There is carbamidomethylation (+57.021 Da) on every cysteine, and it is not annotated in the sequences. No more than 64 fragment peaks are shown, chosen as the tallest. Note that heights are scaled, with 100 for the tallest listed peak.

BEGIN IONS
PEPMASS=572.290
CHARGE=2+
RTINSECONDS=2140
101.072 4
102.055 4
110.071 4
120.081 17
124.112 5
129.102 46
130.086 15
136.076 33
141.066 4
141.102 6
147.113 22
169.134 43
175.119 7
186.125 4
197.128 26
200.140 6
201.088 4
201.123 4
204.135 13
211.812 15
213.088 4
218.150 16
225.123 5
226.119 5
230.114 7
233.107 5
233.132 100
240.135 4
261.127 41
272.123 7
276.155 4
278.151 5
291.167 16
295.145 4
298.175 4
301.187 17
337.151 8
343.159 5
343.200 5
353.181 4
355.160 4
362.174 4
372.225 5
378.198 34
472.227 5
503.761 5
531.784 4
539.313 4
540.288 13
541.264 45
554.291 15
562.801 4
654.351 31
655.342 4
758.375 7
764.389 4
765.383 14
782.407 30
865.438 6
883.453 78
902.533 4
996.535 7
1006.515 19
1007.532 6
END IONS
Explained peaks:
233.13 a(2)
883.45 y(8)
129.10 y(1)-H2O
541.26 y(5)
261.13 b(2)
378.20 y(4)
136.08 immonium Y
654.35 y(6)
782.41 y(7)
197.13 b(2)-CH4SO
147.11 y(1)
291.17 y(3)
130.09 y(1)-NH3
765.38 y(7)-NH3
204.14 y(2)
540.29 p-CH4SO^2+
996.54 y(9)
230.11 internal-TQ
865.44 y(8)-H2O
472.23 b(4)-H2O
343.20 internal-LTQ
362.17 b(3)
298.18 b(3)-CH4SO
186.13 y(2)-H2O
764.39 y(7)-H2O
101.07 immonium Q
Putative peptide: M(ox)LTQLYSSGK [99%]
Matched intensity: 67%
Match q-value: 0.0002
Source protein: Muramoyltetrapeptide carboxypeptidase,S66 family (CD630_13990, Q18BR8)
Taxon: Clostridioides difficile
Precursor neutral mass: 1142.565 Da
Order taken from the database: none

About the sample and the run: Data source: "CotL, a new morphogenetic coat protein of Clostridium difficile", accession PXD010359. The sample is from Clostridioides difficile 630. Sample details: strain: 630; material: spores; extract: total spore proteins, urea 8 M. Digestion of the proteins employed trypsin. The fragmentation method was HCD, and the measurements were made on Q Exactive HF.